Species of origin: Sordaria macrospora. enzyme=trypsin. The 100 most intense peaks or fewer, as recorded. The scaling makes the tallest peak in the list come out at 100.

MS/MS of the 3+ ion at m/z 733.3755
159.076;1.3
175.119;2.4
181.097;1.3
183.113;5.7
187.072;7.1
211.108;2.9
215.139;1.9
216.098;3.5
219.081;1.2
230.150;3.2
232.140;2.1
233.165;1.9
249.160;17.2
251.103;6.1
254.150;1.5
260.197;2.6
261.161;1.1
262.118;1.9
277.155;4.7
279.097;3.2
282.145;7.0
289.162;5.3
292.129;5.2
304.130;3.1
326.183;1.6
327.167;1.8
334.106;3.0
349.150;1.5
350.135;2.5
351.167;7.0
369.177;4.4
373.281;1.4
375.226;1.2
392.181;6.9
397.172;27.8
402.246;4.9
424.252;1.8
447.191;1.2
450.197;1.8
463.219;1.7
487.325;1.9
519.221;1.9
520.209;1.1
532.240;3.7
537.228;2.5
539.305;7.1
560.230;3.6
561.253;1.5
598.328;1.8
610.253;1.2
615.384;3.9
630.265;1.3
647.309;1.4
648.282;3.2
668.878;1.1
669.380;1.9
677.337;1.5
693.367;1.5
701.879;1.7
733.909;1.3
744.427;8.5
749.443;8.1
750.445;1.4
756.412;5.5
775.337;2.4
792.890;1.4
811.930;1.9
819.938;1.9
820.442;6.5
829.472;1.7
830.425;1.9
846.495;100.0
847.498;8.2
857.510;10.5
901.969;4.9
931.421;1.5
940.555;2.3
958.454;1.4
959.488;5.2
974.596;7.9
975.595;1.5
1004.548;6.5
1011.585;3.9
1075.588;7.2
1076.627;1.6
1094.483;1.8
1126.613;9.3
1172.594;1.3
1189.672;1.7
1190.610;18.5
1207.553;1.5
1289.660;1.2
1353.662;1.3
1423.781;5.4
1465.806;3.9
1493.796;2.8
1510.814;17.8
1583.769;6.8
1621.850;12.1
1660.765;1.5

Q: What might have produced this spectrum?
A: [Gln->pyro-Glu]-QVADYQSSFNTKPPIHIGGR
Conf.: good

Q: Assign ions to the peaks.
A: 159.076 internal-AD-CO, 175.119 y1, 183.113 a2, 187.072 internal-AD, 211.108 b2, 216.098 internal-QS, 230.150 internal-TK, 232.140 y2, 251.103 internal-DY-CO, 254.150 a3, 262.118 internal-FN, 279.097 internal-DY, 282.145 b3, 289.162 y3, 292.129 internal-YQ, 349.150 internal-SFN, 350.135 internal-ADY, 369.177 a4, 375.226 y7++, 397.172 b4, 402.246 y4, 424.252 internal-TKPP, 450.197 internal-QSSF, 532.240 a5, 539.305 y5, 560.230 b5, 668.878 y12++, 749.443 y7, 750.445 y7 iso1, 819.938 y15++, 829.472 y8-NH3, 846.495 y8, 847.498 y8 iso1, 974.596 y9, 975.595 y9 iso1, 1189.672 y11, 1423.781 y13, 1493.796 y14-NH3, 1510.814 y14, 1621.850 y15-NH3
Probably mixed in: LYDAM[Oxidation]LEQNLIK (2+, m/z 733.88): 260.197 y2, 277.155 b2, 373.281 y3, 392.181 b3, 463.219 b4, 487.325 y4, 610.253 b5, 615.384 y5, 744.427 y6, 857.510 y7, 1004.548 y8, 1075.588 y9, 1094.483 b9, 1190.610 y10